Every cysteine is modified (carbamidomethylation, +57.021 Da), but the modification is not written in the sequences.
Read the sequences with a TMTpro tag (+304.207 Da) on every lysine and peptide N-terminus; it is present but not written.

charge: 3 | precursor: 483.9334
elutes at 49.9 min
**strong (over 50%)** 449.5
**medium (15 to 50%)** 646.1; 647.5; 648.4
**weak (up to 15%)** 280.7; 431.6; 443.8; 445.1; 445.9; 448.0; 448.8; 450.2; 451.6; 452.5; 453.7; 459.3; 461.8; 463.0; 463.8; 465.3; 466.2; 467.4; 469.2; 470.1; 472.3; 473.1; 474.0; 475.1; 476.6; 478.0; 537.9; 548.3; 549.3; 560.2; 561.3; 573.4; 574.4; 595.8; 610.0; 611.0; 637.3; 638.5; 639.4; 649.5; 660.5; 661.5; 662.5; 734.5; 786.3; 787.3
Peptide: ATAVSRPCAGR - very high, 99%
Formula: C53[13C]7H105N19[15N]2O18S; Precursor error: -4.1 ppm; Bonds covered: 5 of 10; Order not fixed by the main ion series: A1-A3, S5-R6, P7-A9
Ion assignments: y5++ 280.7 | b6++ 445.9 | a2 449.5 | precursor-H2O+++ 478.0 | b3 548.3 | b3 iso1 549.3 | y5 560.2 | y5 iso1 561.3 | b9++ 610.0 | b10++ 638.5 | b4 647.5

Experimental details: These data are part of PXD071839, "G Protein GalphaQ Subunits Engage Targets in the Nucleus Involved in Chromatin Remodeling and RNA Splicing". This sample is of Homo sapiens origin. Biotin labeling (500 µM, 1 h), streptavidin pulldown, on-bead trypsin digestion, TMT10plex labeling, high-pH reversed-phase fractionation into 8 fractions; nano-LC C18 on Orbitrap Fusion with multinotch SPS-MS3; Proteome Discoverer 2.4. Conditions of this sample: strain: HEK293A; material: cells; extract: streptavidin pulldown of biotinylated proteins; multiplexed conditions: Galphaq(Q209L)-TurboID, Galphaq(wild type)-TurboID, TurboID-CaaX control. The digesting enzyme was trypsin. Fragmentation: CID; instrument: Orbitrap Fusion. Fragment m/z values are accurate only to about 0.5.